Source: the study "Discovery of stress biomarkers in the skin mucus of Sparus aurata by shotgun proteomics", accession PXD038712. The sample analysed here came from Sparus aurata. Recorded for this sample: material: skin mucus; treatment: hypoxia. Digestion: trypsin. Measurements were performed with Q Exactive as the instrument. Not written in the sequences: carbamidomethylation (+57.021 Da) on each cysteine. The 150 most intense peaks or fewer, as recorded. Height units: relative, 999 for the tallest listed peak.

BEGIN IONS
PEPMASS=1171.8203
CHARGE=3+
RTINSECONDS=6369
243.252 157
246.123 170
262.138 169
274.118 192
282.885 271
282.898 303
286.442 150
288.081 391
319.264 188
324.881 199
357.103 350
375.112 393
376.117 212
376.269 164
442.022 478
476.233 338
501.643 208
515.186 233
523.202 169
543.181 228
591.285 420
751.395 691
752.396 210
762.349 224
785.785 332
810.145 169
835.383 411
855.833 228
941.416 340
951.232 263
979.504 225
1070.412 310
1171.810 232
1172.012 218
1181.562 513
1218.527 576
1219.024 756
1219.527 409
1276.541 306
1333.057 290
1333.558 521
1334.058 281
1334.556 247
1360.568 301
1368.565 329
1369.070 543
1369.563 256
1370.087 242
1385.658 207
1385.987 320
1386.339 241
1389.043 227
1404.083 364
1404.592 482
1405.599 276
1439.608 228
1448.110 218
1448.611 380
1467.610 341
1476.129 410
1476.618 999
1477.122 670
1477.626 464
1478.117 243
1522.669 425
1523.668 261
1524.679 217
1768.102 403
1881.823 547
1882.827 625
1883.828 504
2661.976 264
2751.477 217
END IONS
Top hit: DGDSWGSAANDGSGDTHPDFPEDSDIDFKDVDK selected as M+2 [0.90]
Molecular formula: C147H207N39O62
Theoretical neutral mass: 3510.4244 Da
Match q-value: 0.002
Protein's organism: Sparus aurata
Residues whose order the peaks leave open: D1-D3, G6-S7, N10-D11, G12-H17, P18-D19, P21-D23, S24-D25, I26-D27, F28-K29, D30-V31, D32-K33
Fragment ions:
246.123 internal SW-CO
262.138 y2
274.118 internal SW
288.081 b3
357.103 b4-H2O
375.112 b4
376.117 b4 isotope
476.233 y4
543.181 b5-H2O
591.285 y10 2+
751.395 y6
752.396 y6 isotope
835.383 y14 2+
941.416 y16 2+
979.504 y8
1181.562 y10
1218.527 y22 2+
1219.024 y22 2+ isotope
1219.527 y22 2+ 2nd isotope
1333.057 y24 2+
1333.558 y24 2+ isotope
1334.058 y24 2+ 2nd isotope
1334.556 y24 2+ 3rd isotope
1368.565 y25 2+
1369.070 y25 2+ isotope
1369.563 y25 2+ 2nd isotope
1404.083 y26 2+
1404.592 y26 2+ isotope
1467.610 y28-NH3 2+
1476.129 y28 2+
1476.618 y28 2+ isotope
1477.122 y28 2+ 2nd isotope
1477.626 y28 2+ 3rd isotope
1522.669 y13
1523.668 y13 isotope
1524.679 y13 2nd isotope
1881.823 y16
1882.827 y16 isotope
1883.828 y16 2nd isotope